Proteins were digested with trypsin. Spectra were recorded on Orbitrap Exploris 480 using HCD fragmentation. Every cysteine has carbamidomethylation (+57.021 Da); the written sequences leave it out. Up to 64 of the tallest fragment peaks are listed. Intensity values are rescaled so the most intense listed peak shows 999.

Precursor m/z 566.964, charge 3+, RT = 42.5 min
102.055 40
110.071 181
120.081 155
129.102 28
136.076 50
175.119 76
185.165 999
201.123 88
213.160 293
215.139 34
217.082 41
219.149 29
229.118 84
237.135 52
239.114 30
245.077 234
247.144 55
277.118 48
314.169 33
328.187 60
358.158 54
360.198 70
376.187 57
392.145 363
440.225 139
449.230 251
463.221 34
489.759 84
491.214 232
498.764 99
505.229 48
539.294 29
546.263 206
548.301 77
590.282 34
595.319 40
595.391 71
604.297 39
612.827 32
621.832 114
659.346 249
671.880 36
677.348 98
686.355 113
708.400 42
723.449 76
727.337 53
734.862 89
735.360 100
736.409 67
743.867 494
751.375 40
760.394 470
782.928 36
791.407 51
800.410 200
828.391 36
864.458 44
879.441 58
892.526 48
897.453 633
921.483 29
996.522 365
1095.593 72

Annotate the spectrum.
- 185.165: a2
- 897.453: y8
- 743.867: y13++
- 760.394: y7
- 996.522: y9
- 392.145: internal DEF
- 213.160: b2
- 449.230: y8++
- 659.346: y6
- 245.077: internal DE
- 491.214: internal DEFV
- 546.263: y5
- 800.410: y14++
- 110.071: immonium H
- 120.081: immonium F
- 440.225: y8-H2O++
- 621.832: y11++
- 686.355: y12++
- 735.360: y13-NH3++
- 498.764: y9++
- 677.348: y12-H2O++
- 734.862: y13-H2O++
- 201.123: internal LD-CO
- 229.118: internal LD
- 489.759: y9-H2O++
- 548.301: y10++
- 175.119: y1
- 1095.593: y10
- 360.198: y3
- 328.187: b3
- 879.441: y8-H2O
- 376.187: internal EFV
- 247.144: internal FV
- 358.158: internal LDE
- 237.135: internal VH
- 791.407: y14-H2O++
- 505.229: internal LDEF
- 277.118: internal EF
- 217.082: internal DE-CO
- 102.055: immonium E
- 604.297: b5
- 215.139: internal TL
- 612.827: y11-H2O++
- 239.114: internal HT
- 219.149: internal FV-CO
- 921.483: b8-H2O
- 539.294: y10-H2O++

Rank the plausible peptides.
VLDEFVVHTLGENAR (high, 99%)

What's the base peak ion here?
Assignment for m/z 185.165: a2, i.e. the first 2 residues (VL), charge 1+, minus CO.

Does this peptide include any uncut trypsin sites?
It has none.

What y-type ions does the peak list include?
y1, y3, y5, y6, y7, y8, y9, y10, y11, y12, y13 and y14.